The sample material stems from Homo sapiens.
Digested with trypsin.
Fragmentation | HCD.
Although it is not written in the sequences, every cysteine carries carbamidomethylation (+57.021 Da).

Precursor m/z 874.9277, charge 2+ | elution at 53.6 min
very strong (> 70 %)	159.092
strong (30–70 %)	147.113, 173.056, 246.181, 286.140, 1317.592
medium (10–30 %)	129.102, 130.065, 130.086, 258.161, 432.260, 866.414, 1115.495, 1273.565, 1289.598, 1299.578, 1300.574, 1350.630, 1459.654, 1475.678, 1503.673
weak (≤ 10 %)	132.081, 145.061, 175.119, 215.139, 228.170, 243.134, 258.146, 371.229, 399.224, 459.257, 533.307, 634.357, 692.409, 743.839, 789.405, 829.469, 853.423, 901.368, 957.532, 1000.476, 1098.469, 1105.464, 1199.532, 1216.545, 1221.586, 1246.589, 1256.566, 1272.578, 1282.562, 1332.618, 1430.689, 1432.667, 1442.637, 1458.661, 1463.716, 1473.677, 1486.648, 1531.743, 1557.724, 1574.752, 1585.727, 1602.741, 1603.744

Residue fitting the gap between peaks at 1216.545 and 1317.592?
Difference 101.047, in line with threonine (T) (residue mass 101.048).

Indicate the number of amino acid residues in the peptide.
14 amino acid residues.

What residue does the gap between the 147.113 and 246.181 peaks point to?
The two peaks differ by 99.068; this matches valine (V), residue mass 99.068.

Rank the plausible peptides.
(carb)-ELIENSRDDTTWVK (very strong)

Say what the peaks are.
129.102 -> y1-H2O, 130.086 -> y1-NH3, 145.061 -> a1, 147.113 -> y1, 159.092 -> immonium W, 173.056 -> b1, 215.139 -> internal IE-CO, 228.170 -> y2-H2O, 243.134 -> internal IE, 246.181 -> y2, 258.146 -> a2, 286.140 -> b2, 371.229 -> a3, 399.224 -> b3, 432.260 -> y3, 533.307 -> y4, 634.357 -> y5, 866.414 -> precursor-NH3++, 1000.476 -> b8, 1098.469 -> b9-NH3, 1115.495 -> b9, 1216.545 -> b10, 1221.586 -> y10, 1289.598 -> a11, 1299.578 -> b11-H2O, 1300.574 -> b11-NH3, 1317.592 -> b11, 1332.618 -> y11-H2O, 1350.630 -> y11, 1463.716 -> y12, 1475.678 -> a12, 1486.648 -> b12-NH3, 1503.673 -> b12, 1574.752 -> a13, 1585.727 -> b13-NH3, 1602.741 -> b13, 1603.744 -> b13 isotope

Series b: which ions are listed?
b1, b2, b3, b8, b9, b10, b11, b12 and b13.

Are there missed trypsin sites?
1, located after R7.

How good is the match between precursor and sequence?
Theoretical m/z = 874.9261, thus error = +1.8 ppm.

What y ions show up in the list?
y1, y2, y3, y4, y5, y10, y11 and y12.